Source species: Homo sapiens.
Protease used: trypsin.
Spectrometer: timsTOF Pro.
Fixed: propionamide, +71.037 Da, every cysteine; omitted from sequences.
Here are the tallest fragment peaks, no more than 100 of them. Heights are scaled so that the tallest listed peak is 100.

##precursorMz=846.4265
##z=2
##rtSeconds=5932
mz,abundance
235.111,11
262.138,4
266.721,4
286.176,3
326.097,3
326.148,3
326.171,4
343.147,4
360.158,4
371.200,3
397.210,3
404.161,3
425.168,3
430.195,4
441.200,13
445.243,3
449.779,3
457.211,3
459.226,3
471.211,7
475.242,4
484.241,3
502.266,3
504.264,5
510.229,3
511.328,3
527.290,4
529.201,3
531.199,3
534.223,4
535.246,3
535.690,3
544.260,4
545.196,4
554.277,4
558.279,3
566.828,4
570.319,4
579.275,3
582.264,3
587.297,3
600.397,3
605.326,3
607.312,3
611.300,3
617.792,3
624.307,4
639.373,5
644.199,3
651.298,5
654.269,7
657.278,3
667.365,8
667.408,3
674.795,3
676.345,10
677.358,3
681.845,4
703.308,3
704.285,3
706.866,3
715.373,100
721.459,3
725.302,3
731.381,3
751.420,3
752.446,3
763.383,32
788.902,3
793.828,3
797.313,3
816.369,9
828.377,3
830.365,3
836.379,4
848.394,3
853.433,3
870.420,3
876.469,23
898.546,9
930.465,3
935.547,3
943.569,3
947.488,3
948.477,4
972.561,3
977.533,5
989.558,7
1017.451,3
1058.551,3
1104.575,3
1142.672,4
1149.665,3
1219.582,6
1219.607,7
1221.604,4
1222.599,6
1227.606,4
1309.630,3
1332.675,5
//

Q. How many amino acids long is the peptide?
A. It contains 15 residues.

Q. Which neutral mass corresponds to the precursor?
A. Result 1690.838 Da; calc: (m/z − 1.00728) × 2.

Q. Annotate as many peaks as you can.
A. y2 +DK 262.138, y4 +EL 504.264, y5 +T 605.326, y6 +A 676.345, y7 +S 763.383, y8 +L 876.469, y9 +L 989.558, y10 +D 1104.575, y11 +N(+0.98) 1219.607, y12 +L 1332.675, y13++ +P 715.373, y14++ +F 788.902, b3 +DFP 360.158, b7 816.369, y5-H2O 587.297, y13-NH3++ 706.866, a2 235.111, int PLN(+0.98) 326.171, int PLN(+0.98)D 441.200, int PLN(+0.98)DL 554.277, int PLN(+0.98)DLL 667.365

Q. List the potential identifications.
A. {"DFPLN(+0.98)DLLSATELDK": "99%"}